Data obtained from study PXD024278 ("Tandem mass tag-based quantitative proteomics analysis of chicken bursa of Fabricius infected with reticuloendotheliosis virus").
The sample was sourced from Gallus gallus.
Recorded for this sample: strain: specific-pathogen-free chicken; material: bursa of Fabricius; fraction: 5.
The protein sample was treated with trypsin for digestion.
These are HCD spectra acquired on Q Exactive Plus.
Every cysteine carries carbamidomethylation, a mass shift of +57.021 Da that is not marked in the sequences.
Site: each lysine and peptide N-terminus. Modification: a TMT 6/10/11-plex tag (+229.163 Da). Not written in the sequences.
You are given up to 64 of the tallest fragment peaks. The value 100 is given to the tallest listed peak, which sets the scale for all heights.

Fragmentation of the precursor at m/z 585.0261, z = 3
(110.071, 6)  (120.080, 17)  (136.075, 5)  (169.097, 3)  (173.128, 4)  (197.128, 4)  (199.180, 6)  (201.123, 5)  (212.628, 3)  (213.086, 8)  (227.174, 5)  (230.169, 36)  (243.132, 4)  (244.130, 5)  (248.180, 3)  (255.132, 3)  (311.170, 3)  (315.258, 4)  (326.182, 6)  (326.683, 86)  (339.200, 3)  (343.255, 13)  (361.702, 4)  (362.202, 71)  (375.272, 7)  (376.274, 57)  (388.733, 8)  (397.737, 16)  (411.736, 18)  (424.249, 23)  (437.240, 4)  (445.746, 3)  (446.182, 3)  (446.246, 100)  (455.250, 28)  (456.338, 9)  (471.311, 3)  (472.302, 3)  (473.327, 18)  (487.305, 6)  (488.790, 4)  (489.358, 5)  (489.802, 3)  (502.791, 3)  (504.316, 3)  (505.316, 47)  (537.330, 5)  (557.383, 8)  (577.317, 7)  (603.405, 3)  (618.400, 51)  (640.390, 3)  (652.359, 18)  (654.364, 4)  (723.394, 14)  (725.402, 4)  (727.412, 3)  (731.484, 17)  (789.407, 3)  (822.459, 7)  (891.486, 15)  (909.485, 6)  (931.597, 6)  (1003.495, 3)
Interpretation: GHIDAVSLLLEK
Chance of being right: 99%
Mods: only the fixed ones | Error: +0.8 ppm | Explained intensity: 75% | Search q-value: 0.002 | From protein: Serine/threonine-protein phosphatase 6 regulatory ankyrin repeat subunit B (ANKRD44, Q5F478) | Organism: Gallus gallus | Measured neutral mass: 1752.056 Da | Cleavage: one end was not made by the enzyme
Labelled peaks: 446.246 = b7-H2O 2+; 326.683 = b4 2+; 362.202 = b5 2+; 376.274 = y1; 618.400 = y3; 505.316 = y2; 230.169 = whole tag; 455.250 = b7 2+; 424.249 = b2; 652.359 = b4; 411.736 = b6 2+; 731.484 = y4; 891.486 = b7-H2O; 723.394 = b5; 822.459 = b6; 487.305 = y2-H2O; 199.180 = internal LL-CO; 931.597 = y6; 110.071 = H immonium; 201.123 = internal SL; 537.330 = b3; 227.174 = internal LL; 173.128 = internal SL-CO; 243.132 = internal LE; 212.628 = b2 2+; 502.791 = b8-H2O 2+